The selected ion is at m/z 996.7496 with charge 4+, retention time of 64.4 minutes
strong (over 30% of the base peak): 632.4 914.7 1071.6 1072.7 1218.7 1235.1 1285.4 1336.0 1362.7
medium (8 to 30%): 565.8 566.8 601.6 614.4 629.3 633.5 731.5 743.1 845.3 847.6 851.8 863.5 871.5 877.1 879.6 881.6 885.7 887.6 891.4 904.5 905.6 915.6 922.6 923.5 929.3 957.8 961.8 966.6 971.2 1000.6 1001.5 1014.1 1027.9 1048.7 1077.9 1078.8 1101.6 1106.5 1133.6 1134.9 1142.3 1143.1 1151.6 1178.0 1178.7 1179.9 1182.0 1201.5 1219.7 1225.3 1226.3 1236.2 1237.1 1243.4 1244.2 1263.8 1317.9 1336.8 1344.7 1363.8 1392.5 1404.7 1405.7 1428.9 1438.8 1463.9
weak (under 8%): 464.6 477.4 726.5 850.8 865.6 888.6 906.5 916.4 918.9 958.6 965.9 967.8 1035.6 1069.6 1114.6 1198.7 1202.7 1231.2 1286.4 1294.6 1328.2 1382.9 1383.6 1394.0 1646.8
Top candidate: VC[+57.0215]QQLNTTNAALTTNAQTLLGQLNVEHYGIEGAPSEK - high, 90%
Modifications: carbamidomethylation on C2 | Calculated mass: 3982.9695 Da | Precursor mass error: -0.0 ppm | Intensity explained: 23% | Bonds covered: 10 of 36 | Protein: Uncharacterized protein (TCDM_01567, V5BYJ2) | Residues: 250-286 | Organism: Trypanosoma cruzi | Precursor neutral mass: 3982.969 Da
Peak annotations: 629.3 -> b5+; 887.6 -> y9+; 888.6 -> y9+ M+1; 914.7 -> y17++; 965.9 -> b18++; 971.2 -> y18++; 1027.9 -> y19++; 1142.3 -> y21++; 1178.0 -> y22++; 1201.5 -> b11+; 1235.1 -> y23++; 1285.4 -> y24++ or b24++; 1336.0 -> y25++; 1392.5 -> y26++

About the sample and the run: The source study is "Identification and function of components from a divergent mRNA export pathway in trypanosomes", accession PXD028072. Organism(s): Trypanosoma cruzi Dm28c. Conditions of this sample: strain: Dm28c; genotype: wild type. Proteolysis was carried out with trypsin. The experiment used LTQ Orbitrap XL ETD as its mass spectrometer. Low-resolution MS/MS; allow 0.5 m/z on fragment masses.